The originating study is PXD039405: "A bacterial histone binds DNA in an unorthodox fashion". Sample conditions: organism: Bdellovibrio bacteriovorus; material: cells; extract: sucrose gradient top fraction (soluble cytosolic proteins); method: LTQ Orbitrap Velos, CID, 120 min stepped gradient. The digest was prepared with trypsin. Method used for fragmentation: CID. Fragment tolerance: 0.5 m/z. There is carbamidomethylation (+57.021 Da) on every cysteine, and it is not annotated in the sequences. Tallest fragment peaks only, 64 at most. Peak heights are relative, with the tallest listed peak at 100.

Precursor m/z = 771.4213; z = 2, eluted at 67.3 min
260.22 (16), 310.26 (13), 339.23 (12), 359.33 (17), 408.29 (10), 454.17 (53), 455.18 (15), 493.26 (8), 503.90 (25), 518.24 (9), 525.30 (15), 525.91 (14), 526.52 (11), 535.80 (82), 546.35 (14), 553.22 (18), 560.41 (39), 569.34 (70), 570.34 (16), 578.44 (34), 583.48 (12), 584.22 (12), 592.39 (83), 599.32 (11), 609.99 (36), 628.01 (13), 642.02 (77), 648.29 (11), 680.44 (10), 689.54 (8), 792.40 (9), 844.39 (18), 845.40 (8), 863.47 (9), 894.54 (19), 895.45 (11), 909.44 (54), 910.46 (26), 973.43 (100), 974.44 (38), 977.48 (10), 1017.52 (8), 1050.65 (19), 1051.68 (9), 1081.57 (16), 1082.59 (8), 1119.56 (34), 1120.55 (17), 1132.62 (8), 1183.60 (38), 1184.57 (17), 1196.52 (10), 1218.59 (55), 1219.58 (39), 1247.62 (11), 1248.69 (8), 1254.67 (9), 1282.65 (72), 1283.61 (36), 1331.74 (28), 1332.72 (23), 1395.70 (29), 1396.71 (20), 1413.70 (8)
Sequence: TGAM[+15.9949]DRPVEPIVIK, 0.99
Modified residues: oxidation on M4
Monoisotopic mass: 1540.8283 Da
Precursor mass error: -0.2 ppm
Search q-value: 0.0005
Measured neutral mass: 1540.828 Da
Residues the ladder does not order: T1-D5, P7-V8
Ions assigned:
ion	m/z
y2 +IK	260.22
y3 +V	359.33
y5 +PI	569.34
y8 +PVE	894.54
y9 +R	1050.65
y9 2+	525.91
b6	648.29
b8 +PV	844.39
b9 +E	973.43
b10 2+ +P	535.80
b11 +I	1183.60
b11 2+	592.39
b12 +V	1282.65
b12 2+	642.02
b13 +I	1395.70
y6-H2O	680.44
a12	1254.67
y5 isotope	570.34
b8 isotope	845.40
y8 isotope	895.45
b9 isotope	974.44
y9 isotope	1051.68
b11 isotope	1184.57
b12 isotope	1283.61
b13 isotope	1396.71